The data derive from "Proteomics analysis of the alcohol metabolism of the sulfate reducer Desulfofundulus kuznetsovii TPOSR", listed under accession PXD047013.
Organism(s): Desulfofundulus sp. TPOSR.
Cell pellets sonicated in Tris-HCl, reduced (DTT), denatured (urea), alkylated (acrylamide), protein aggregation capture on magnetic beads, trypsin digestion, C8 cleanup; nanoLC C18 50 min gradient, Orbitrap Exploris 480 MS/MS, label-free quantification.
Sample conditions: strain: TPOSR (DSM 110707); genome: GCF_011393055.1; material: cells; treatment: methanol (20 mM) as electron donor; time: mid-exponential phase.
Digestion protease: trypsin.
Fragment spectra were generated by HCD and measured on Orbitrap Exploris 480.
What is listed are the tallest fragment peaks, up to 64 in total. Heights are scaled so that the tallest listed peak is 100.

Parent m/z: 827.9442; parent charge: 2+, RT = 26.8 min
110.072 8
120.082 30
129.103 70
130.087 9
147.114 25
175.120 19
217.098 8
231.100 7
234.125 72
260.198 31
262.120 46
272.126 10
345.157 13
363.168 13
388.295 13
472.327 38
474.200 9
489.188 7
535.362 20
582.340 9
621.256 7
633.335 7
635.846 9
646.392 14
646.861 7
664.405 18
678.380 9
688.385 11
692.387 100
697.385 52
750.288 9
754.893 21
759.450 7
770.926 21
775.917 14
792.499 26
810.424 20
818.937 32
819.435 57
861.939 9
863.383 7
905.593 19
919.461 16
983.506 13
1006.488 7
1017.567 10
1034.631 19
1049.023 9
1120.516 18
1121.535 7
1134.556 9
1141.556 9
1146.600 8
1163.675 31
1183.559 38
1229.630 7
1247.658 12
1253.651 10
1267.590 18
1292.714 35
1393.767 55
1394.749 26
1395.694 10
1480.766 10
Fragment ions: 234.125: a2+, 129.103: y1-H2O+, 819.435: precursor-NH3++, 1393.767: y11+, 697.385: y11++, 262.120: b2+, 1292.714: y10+, 818.937: precursor-H2O++, 260.198: y2+, 1163.675: y9+, 120.082: immonium F, 792.499: y6+, 147.114: y1+, 770.926: y12++, 754.893: b12++, 535.362: y4+, 905.593: y7+, 1034.631: y8+, 1267.590: b10+, 1120.516: b9+, 664.405: y5+, 646.392: y5-H2O+, 345.157: b3-H2O+, 363.168: b3+, 388.295: y3+, 688.385: y11-H2O++, 1395.694: b11+, 474.200: b4-H2O+, 582.340: y9++, 130.087: y1-NH3+, 621.256: b5+, 863.383: b7+, 646.861: y10++, 489.188: TEEE internal, 231.100: TE internal
Leading candidate: NFTEEELKEFKIK - firm, 99%
Elemental formula: C76H119N17O24 | Error: +7.5 ppm | Intensity explained: 65% | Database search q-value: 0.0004 | From protein: Dissimilatory sulfite reductase alpha subunit (SAMN02745219_00872, A0A1M6D9M2) | Position in protein: 26-38 | Neutral mass: 1653.874 Da | Residues whose order the peaks leave open: none